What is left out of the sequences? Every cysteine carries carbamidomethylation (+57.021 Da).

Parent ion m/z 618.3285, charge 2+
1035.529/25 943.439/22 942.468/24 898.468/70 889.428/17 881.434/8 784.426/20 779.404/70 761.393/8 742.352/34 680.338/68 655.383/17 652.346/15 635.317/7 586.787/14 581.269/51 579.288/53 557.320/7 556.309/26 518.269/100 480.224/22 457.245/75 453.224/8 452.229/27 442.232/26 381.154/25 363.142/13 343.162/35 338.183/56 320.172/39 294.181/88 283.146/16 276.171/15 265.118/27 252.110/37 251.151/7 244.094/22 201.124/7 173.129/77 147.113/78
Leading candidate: SLHNEVVYFK (90%)
Mods: none | Chemical formula: C58H86N14O16 | Mass error: +6.3 ppm | Intensity explained: 85% | Bond coverage: 8 of 9 | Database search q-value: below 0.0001 | From protein: DNA gyrase subunit B (gyrB, Q6MRR8) | Order not shown by the fragments: S1-L2
Explained peaks: 518.269 [y8²⁺] | 294.181 [y2] | 147.113 [y1] | 173.129 [a2] | 457.245 [y3] | 898.468 [y7] | 779.404 [b7] | 680.338 [b6] | 338.183 [b3] | 581.269 [b5] | 320.172 [b3-H2O] | 252.110 [internal HN] | 343.162 [internal NEV] | 452.229 [b4] | 556.309 [y4] | 442.232 [internal NEVV] | 381.154 [internal HNE] | 1035.529 [y8] | 942.468 [b8] | 480.224 [internal HNEV] | 244.094 [internal NE] | 784.426 [y6] | 655.383 [y5] | 276.171 [y2-H2O] | 652.346 [a6] | 363.142 [internal HNE-H2O] | 761.393 [b7-H2O] | 881.434 [y7-NH3] | 201.124 [b2] | 251.151 [internal LH]

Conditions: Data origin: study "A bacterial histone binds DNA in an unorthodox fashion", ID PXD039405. Proteolysis: trypsin. Fragmentation method: HCD.